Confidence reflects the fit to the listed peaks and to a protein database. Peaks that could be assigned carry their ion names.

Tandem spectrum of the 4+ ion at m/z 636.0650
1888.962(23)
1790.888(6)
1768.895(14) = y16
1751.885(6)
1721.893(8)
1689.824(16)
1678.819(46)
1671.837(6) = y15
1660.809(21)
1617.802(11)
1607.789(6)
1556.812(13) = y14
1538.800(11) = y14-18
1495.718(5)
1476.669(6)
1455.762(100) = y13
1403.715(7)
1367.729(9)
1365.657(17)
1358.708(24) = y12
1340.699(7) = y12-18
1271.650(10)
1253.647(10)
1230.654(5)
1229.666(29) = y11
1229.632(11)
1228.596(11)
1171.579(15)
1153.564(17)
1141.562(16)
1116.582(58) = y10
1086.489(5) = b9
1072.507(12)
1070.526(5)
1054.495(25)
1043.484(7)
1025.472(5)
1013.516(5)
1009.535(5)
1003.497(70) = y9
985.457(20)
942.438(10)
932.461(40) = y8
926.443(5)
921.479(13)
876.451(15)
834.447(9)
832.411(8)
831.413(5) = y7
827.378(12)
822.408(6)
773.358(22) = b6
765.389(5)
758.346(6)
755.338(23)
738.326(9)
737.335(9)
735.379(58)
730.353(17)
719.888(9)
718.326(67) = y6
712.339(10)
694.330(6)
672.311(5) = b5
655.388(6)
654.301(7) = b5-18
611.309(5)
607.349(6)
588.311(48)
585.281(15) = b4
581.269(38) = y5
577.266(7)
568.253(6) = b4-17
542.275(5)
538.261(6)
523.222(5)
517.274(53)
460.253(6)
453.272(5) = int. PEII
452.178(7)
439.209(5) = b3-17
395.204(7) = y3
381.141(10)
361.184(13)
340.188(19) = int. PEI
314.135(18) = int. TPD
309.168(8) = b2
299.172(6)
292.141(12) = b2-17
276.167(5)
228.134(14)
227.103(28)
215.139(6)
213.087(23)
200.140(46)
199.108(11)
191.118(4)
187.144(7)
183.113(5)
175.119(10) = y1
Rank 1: K[Carbamyl]HFESTPDTPEIIATIHGEGYR, medium or [Carbamyl]-KHFESTPDTPEIIATIHGEGYR, very low
The fragments leave the site open.
Protein: Aerobic respiration control protein ArcA (arcA, A0A7H8UA46)
Location: 210-231
Precursor neutral mass: 2540.231 Da

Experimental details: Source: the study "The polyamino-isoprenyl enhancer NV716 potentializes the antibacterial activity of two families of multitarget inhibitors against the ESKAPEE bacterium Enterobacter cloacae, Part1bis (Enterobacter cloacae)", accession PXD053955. Taxonomy: Enterobacter cloacae. The sample: strain: ATCC 23355; material: cell lysate; extract: streptavidin enrichment of click-labelled proteins. Protease: trypsin. What were the spectra measured on? Q Exactive Plus. Processing: isotope clusters collapsed and converted to charge 1; other peaks left as measured.